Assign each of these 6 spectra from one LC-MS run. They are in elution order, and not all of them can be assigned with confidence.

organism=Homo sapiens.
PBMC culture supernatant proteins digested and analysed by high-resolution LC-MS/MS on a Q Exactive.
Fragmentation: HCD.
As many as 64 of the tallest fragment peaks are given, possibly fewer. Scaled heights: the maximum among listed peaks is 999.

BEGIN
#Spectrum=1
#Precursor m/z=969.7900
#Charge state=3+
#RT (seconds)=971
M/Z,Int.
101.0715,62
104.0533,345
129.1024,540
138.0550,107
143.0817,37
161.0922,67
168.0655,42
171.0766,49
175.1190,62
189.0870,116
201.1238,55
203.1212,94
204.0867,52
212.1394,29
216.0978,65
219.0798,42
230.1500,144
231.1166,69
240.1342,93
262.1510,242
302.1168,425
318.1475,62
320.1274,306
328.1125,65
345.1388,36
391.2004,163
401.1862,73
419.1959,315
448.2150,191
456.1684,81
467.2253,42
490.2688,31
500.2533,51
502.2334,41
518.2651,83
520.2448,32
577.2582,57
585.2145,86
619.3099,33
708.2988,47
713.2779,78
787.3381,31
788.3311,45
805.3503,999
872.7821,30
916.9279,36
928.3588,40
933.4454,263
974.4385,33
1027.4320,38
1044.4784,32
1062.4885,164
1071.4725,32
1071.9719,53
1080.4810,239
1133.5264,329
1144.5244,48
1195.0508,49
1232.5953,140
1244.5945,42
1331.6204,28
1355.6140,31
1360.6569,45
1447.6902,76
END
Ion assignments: 101.0715 imm. Q, 104.0533 imm. M, 161.0922 a2, 171.0766 b2-H2O, 175.1190 y1, 189.0870 b2, 201.1238 VT internal, 203.1212 MV-CO internal, 212.1394 TK-H2O internal, 216.0978 y4-NH3^2, 219.0798 SM internal, 230.1500 TK internal, 231.1166 MV internal, 262.1510 y2, 302.1168 b3-H2O, 318.1475 SMV internal, 320.1274 b3, 328.1125 PDD internal, 345.1388 EQS internal, 391.2004 a4, 401.1862 b4-H2O, 419.1959 b4, 448.2150 y4, 467.2253 y8^2, 490.2688 a5, 500.2533 b5-H2O, 518.2651 b5, 577.2582 y5, 585.2145 PDDQE internal, 619.3099 b6, 708.2988 y6, 713.2779 PDDQEQ internal, 787.3381 y7-H2O, 788.3311 y7-NH3, 805.3503 y7, 916.9279 y16^2, 933.4454 y8, 974.4385 y17^2, 1044.4784 y9-H2O, 1062.4885 y9, 1071.4725 y19-H2O^2, 1071.9719 y19-NH3^2, 1080.4810 y19^2, 1133.5264 y10, 1144.5244 y20^2, 1195.0508 y21^2, 1232.5953 y11, 1244.5945 y22^2, 1331.6204 b12, 1360.6569 y12, 1447.6902 y13
Candidate: TSMVVTKPDDQEQSQVAEKPMEGESR at M+1 0.90
Source protein: Inter-alpha-trypsin inhibitor heavy chain H4 (ITIH4, Q14624)
Position in protein: 589-614
Precursor neutral mass: 2906.348 Da (M+1 peak)

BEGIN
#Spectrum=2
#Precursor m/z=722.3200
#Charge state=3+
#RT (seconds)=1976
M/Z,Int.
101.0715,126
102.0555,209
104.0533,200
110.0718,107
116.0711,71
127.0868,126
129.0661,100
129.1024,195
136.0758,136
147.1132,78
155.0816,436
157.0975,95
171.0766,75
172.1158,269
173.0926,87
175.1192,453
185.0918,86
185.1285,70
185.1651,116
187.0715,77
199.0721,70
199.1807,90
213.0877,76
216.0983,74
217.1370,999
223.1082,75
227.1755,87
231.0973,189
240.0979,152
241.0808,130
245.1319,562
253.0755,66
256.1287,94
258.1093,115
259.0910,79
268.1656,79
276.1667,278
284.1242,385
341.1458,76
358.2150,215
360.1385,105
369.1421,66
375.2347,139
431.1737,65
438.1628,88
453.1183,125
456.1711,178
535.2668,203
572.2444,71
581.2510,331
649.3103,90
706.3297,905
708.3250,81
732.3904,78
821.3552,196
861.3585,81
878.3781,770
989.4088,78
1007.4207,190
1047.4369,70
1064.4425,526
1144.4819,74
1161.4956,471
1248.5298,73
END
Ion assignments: 102.0555 imm. E, 104.0533 imm. M, 127.0868 PG-CO internal, 155.0816 PG internal, 157.0975 SP-CO internal, 173.0926 AT internal, 175.1192 y1, 185.0918 SP internal, 185.1285 LA internal, 187.0715 GE internal, 199.1807 LL-CO internal, 213.0877 TE-H2O internal, 217.1370 a2, 227.1755 LL internal, 231.0973 TE internal, 241.0808 EE-H2O internal, 245.1319 b2, 259.0910 EE internal, 276.1667 y2, 284.1242 PGE internal, 341.1458 PGEG internal, 358.2150 b3, 360.1385 TEE internal, 375.2347 y3, 431.1737 ATEE internal, 456.1711 PGEGD internal, 535.2668 y4, 572.2444 y11-H2O^2, 581.2510 y11^2, 649.3103 y5, 706.3297 y6, 821.3552 y7, 861.3585 y8-NH3, 878.3781 y8, 989.4088 y9-H2O, 1007.4207 y9, 1064.4425 y10, 1161.4956 y11, 1248.5298 y12
Candidate: MLLATEEQ(deam)SPGEGDGNC(cam)VTR 0.90 or MLLATEEQSPGEGDGNC(cam)VTR at M+1 0.10
Either deamidation, or the instrument picked a heavier isotope.
Source protein: Ceruloplasmin (CP, P00450)
Position in protein: 158-177
Precursor neutral mass: 2163.938 Da

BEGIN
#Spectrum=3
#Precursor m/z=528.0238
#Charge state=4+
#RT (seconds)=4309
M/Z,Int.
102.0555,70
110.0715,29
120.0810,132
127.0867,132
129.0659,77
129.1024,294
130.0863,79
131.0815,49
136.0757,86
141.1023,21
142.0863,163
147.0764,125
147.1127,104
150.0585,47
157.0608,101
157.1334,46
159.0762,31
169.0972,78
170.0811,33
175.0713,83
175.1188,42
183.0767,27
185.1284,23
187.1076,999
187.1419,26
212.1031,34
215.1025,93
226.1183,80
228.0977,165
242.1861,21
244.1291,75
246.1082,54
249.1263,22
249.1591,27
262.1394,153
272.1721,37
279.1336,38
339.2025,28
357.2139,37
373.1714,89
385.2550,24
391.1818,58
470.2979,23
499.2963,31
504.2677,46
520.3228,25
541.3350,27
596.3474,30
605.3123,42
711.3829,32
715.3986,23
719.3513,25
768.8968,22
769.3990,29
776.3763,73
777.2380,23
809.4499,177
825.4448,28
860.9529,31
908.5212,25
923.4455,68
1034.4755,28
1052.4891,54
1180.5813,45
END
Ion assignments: 102.0555 imm. E, 120.0810 imm. F, 129.1024 y1-H2O, 130.0863 y1-NH3, 131.0815 SA-CO internal, 147.0764 SS-CO internal, 147.1127 y1, 157.0608 SS-H2O internal, 157.1334 AL-CO internal, 159.0762 SA internal, 175.0713 SS internal, 185.1284 AL internal, 187.1076 a2, 215.1025 b2, 228.0977 SSA-H2O internal, 242.1861 KL internal, 244.1291 y2-H2O, 246.1082 SSA internal, 262.1394 y2, 357.2139 LDK internal, 373.1714 y3-H2O, 391.1818 y3, 470.2979 LDKL internal, 504.2677 y4, 605.3123 y5, 711.3829 y12^2, 719.3513 y6, 768.8968 y13^2, 769.3990 y13^2 isotope, 776.3763 y7, 825.4448 y14^2, 860.9529 y15^2, 923.4455 y8, 1034.4755 y9-H2O, 1052.4891 y9, 1180.5813 y10
Candidate: DVSSALDKLKEFGNTLEDK 0.99
Source protein: Apolipoprotein C-I (APOC1, P02654)
Position in protein: 29-47
Precursor neutral mass: 2108.066 Da

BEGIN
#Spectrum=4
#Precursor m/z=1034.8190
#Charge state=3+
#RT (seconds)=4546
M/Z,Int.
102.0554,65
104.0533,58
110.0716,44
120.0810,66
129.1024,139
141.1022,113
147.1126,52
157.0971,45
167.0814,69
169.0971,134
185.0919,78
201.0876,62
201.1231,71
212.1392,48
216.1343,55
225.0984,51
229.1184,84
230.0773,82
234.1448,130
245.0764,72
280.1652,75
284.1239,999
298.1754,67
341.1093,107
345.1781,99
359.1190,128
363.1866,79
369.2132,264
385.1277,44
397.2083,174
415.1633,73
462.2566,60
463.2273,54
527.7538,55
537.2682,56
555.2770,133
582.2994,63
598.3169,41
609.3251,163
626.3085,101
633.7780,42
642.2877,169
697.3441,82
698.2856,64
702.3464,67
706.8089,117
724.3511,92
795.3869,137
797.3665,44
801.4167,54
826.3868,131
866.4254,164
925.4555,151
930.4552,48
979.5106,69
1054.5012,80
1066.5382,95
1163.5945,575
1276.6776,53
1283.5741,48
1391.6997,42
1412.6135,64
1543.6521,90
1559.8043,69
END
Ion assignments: 102.0554 imm. E, 104.0533 imm. M, 110.0716 imm. H, 120.0810 imm. F, 129.1024 y1-H2O, 141.1022 PA-CO internal, 147.1126 y1, 157.0971 PS-CO internal, 167.0814 PS-H2O internal, 169.0971 PA internal, 185.0919 PS internal, 201.0876 AE internal, 201.1231 SL internal, 216.1343 b2, 225.0984 SH internal, 229.1184 EV internal, 230.0773 ND internal, 234.1448 y2, 245.0764 DE internal, 280.1652 LPS-H2O internal, 284.1239 PAD internal, 298.1754 LPS internal, 341.1093 END-H2O internal, 345.1781 y3-H2O, 359.1190 END internal, 363.1866 y3, 369.2132 PSLA internal, 385.1277 SHC(cam) internal, 397.2083 PADL internal, 415.1633 MPAD internal, 462.2566 y4, 463.2273 b8^2, 527.7538 b9^2, 555.2770 PSLAAD internal, 582.2994 y11^2, 598.3169 a5, 609.3251 y5, 626.3085 b5, 633.7780 b11-NH3^2, 642.2877 b11^2, 697.3441 b6, 706.8089 b12^2, 724.3511 y6, 795.3869 y7, 826.3868 b7, 866.4254 y8, 925.4555 b8, 979.5106 y9, 1054.5012 b9, 1066.5382 y10, 1163.5945 y11, 1276.6776 y12, 1283.5741 b11, 1391.6997 y13, 1412.6135 b12, 1543.6521 b13, 1559.8043 y15
Candidate: KSHC(cam)IAEVENDEMPADLPSLAADFVESK 0.99
Source protein: Albumin (ALB, P02768)
Position in protein: 310-337
Precursor neutral mass: 3101.435 Da

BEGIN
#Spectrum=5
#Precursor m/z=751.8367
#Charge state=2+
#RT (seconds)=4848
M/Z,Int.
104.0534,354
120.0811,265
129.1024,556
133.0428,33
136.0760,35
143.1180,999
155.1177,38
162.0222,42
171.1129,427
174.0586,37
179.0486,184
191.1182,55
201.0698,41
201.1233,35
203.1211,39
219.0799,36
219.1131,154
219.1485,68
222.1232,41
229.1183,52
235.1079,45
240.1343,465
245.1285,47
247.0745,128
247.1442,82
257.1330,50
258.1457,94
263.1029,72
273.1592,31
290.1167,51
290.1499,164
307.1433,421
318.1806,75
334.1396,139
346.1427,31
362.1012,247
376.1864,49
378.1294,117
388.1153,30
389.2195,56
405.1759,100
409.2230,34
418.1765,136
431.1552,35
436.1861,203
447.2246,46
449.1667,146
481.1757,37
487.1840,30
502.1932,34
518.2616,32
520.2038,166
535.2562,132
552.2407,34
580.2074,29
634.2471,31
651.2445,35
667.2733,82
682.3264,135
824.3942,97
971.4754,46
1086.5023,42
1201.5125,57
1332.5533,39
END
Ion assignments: 104.0534 imm. M, 120.0811 imm. F, 133.0428 imm. C(cam), 143.1180 a2, 171.1129 b2, 179.0486 y1, 191.1182 FA-CO internal, 201.1233 VE-CO internal, 219.0799 MD-CO internal, 219.1131 FA internal, 219.1485 FV-CO internal, 229.1183 VE internal, 235.1079 DF-CO internal, 240.1343 EK-H2O internal, 247.0745 MD internal, 247.1442 FV internal, 258.1457 EK internal, 263.1029 DF internal, 290.1167 y2-NH3, 290.1499 FAA internal, 307.1433 y2, 318.1806 AFV internal, 334.1396 DFA internal, 346.1427 VMD internal, 362.1012 MDD internal, 376.1864 FVE internal, 378.1294 DDF internal, 389.2195 AAFV internal, 405.1759 DFAA internal, 418.1765 y3-H2O, 436.1861 y3, 447.2246 AFVE internal, 449.1667 DDFA internal, 535.2562 y4, 682.3264 y5, 824.3942 y7, 971.4754 y8, 1086.5023 y9, 1201.5125 y10, 1332.5533 y11
Candidate: AVMDDFAAFVEKC(cam) 0.99
Source protein: Albumin (ALB, P02768)
Position in protein: 570-582
Precursor neutral mass: 1501.659 Da

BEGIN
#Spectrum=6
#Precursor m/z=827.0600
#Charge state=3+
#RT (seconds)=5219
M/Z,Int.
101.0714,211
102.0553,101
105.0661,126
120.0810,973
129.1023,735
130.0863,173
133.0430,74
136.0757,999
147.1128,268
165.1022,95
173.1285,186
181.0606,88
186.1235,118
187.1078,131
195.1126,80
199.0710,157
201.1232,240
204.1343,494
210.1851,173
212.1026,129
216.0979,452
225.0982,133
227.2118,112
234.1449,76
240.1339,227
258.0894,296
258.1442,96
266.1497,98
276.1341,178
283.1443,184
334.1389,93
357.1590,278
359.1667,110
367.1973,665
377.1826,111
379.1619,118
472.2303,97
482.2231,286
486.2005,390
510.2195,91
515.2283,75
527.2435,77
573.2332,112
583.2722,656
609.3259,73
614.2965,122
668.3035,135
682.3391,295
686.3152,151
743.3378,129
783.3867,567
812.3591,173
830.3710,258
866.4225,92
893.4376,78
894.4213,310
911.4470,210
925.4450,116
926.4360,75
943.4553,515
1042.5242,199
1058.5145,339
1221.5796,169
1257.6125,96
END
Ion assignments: 101.0714 imm. Q, 102.0553 imm. E, 120.0810 imm. F, 129.1023 y1-H2O, 130.0863 y1-NH3, 133.0430 imm. C(cam), 136.0757 imm. Y, 147.1128 y1, 173.1285 SL-CO internal, 186.1235 y2-H2O, 187.1078 y2-NH3, 201.1232 SL internal, 204.1343 y2, 216.0979 SQ internal, 240.1339 b2-H2O, 258.0894 PC(cam) internal, 258.1442 b2, 276.1341 FQ internal, 357.1590 PC(cam)V internal, 367.1973 y3, 377.1826 FQT internal, 379.1619 SQY internal, 472.2303 b8^2, 482.2231 y4, 486.2005 EPC(cam)V internal, 515.2283 b4, 573.2332 PC(cam)VES internal, 583.2722 y5, 614.2965 b5, 682.3391 y6, 686.3152 PC(cam)VESL internal, 743.3378 b6, 783.3867 y7, 812.3591 b7-H2O, 830.3710 b7, 893.4376 y8-H2O, 894.4213 y8-NH3, 911.4470 y8, 925.4450 b8-H2O, 926.4360 b8-NH3, 943.4553 b8, 1042.5242 b9, 1058.5145 y9, 1221.5796 y10, 1257.6125 b11
Candidate: KEPC(cam)VESLVSQYFQTVTDYGK at M+1 0.60 or KEPC(cam)VESLVSQ(deam)YFQTVTDYGK 0.30
Either deamidation, or the instrument picked a heavier isotope.
Source protein: Apolipoprotein A-II (APOA2, P02652)
Position in protein: 26-46
Precursor neutral mass: 2478.158 Da (M+1 peak)